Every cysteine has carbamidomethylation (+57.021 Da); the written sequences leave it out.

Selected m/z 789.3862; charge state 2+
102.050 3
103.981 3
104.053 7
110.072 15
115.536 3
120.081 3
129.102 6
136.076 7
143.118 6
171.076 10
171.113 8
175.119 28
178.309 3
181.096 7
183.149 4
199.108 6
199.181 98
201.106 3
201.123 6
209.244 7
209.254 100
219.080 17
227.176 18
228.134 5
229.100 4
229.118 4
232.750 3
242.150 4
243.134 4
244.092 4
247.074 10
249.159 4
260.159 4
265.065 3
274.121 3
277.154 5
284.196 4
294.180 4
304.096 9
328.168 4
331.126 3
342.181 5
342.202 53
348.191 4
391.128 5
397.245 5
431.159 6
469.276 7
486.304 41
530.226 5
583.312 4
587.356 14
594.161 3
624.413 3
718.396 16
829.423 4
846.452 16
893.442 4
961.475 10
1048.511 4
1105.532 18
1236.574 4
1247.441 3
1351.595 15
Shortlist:
1) LIDMGSDQMTPTIR (prob. 99%)
Molecular formula: C65H112N18O23S2; Theoretical neutral mass: 1576.7589 Da; Error: -0.7 ppm; Intensity explained: 62%; Bonds covered: 10 of 13; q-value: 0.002; Observed mass: 1576.758 Da; Termini: one end was not made by the enzyme; Order not fixed by the main ion series: P11-I13
Annotation: 104.053 = M immonium | 171.113 = TP-CO internal | 175.119 = y1 | 181.096 = TP-H2O internal | 199.108 = TP internal | 199.181 = a2 | 201.123 = ID-CO internal | 219.080 = DM-CO internal | 227.176 = b2 | 229.118 = ID internal | 244.092 = DQ internal | 247.074 = DM internal | 304.096 = DMG internal | 331.126 = SDQ internal | 342.202 = b3 | 391.128 = DMGS internal | 469.276 = y4-NH3 | 486.304 = y4 | 587.356 = y5 | 718.396 = y6 | 829.423 = y7-NH3 | 846.452 = y7 | 961.475 = y8 | 1048.511 = y9 | 1105.532 = y10 | 1236.574 = y11 | 1351.595 = y12

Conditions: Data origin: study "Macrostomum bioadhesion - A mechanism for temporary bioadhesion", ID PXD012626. This one is from Macrostomum lignano. The sample was digested using trypsin. Instrument and fragmentation method: Q Exactive, HCD.